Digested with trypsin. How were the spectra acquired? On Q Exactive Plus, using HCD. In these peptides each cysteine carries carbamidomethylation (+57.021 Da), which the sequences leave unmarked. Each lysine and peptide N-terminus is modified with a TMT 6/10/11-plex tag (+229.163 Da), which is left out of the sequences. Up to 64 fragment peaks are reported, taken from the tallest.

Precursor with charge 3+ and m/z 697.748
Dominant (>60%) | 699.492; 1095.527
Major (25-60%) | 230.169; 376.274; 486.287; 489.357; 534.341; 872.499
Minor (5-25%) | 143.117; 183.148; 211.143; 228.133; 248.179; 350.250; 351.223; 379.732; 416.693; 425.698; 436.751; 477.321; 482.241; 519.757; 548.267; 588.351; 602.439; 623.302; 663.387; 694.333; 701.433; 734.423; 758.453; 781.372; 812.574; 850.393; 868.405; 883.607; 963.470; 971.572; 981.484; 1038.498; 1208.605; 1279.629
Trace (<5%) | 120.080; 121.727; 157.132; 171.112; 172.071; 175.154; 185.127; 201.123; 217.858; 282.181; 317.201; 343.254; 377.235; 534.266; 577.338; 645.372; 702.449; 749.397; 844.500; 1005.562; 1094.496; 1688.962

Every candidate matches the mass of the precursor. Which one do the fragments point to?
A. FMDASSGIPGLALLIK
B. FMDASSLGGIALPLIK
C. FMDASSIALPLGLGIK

Option B. Ion matches (b and y): 9 for A, 16 for B and 8 for C.

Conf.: 99%
Interpreted peaks: imm F (120.080), int(LG-CO) (143.117), int(IA-CO) (157.132), int(LG) (171.112), int(LP-CO) (183.148), int(IA) (185.127), int(SL) (201.123), int(LP) (211.143), int(LGG) (228.133), whole tag (230.169), int(ALP) (282.181), y4^2 (350.250), y1 (376.274), b1 (377.235), y2 (489.357), y3 (602.439), b3 (623.302), b4 (694.333), y4 (699.492), b5 (781.372), y5 (812.574), b6-H2O (850.393), b6 (868.405), y6 (883.607), b7-H2O (963.470), b7 (981.484), b8 (1038.498), b9 (1095.527), b10 (1208.605)